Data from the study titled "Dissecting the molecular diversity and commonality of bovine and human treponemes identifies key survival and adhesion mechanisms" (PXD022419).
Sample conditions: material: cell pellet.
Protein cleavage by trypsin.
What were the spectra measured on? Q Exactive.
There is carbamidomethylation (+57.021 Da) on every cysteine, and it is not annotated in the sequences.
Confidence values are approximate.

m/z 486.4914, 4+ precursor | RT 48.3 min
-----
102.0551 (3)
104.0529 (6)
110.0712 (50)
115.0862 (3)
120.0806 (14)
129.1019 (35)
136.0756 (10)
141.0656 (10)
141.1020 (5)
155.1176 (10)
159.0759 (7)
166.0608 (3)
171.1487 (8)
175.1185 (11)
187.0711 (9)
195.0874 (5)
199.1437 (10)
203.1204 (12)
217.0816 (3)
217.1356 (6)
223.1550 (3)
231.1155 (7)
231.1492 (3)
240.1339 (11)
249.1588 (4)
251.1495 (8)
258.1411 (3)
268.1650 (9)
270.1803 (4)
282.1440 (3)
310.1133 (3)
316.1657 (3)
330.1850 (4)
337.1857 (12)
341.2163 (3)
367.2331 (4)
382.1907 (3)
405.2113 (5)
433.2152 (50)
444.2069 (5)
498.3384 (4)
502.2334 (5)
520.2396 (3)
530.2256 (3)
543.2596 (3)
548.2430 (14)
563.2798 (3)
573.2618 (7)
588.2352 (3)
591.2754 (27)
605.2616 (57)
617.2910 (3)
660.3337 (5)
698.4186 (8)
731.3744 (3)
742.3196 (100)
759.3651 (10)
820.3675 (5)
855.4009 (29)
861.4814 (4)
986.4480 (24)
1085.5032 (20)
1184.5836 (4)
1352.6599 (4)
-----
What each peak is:
| m/z | ion |
|---|---|
| 175.1185 | y1 +R |
| 433.2152 | y4 +GSN |
| 548.2430 | y5 +N[Deamidated] |
| 605.2616 | y6 +G |
| 742.3196 | y7 +H |
| 855.4009 | y8 +L |
| 986.4480 | y9 +M |
| 1085.5032 | y10 +V |
| 543.2596 | y10++ |
| 1184.5836 | y11 +V |
| 1352.6599 | y13 +PA |
| 187.0711 | b2 +AD |
| 444.2069 | b4 +EK |
| 591.2754 | b5 +F |
| 759.3651 | b7 +PA |
| 530.2256 | y5-H2O |
| 588.2352 | y6-NH3 |
| 573.2618 | b5-H2O |
| 159.0759 | a2 |
| 563.2798 | a5 |
| 731.3744 | a7 |
| 171.1487 | int(VV-CO) |
| 195.0874 | int(HG) |
| 199.1437 | int(VV) |
| 203.1204 | int(VM-CO) |
| 223.1550 | int(LH-CO) |
| 231.1155 | int(VM) |
| 251.1495 | int(LH) |
| 268.1650 | int(PAV) |
| 270.1803 | int(AVV) |
| 310.1133 | int(HGN[Deamidated]) |
| 316.1657 | int(FPA) |
| 330.1850 | int(VVM) |
| 367.2331 | int(PAVV) |
| 382.1907 | int(MLH) |
| 405.2113 | int(EKF) |
| 520.2396 | int(DEKF) |
| 102.0551 | imm E |
| 104.0529 | imm M |
| 110.0712 | imm H |
| 120.0806 | imm F |
Hits: {"ADEKFPAVVMLHGN[Deamidated]GSNR": "98%"}
Modified residues: deamidation on N14 | Theoretical neutral mass: 1941.9367 Da | Precursor error: -0.1 ppm | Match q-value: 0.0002 | Observed mass: 1941.936 Da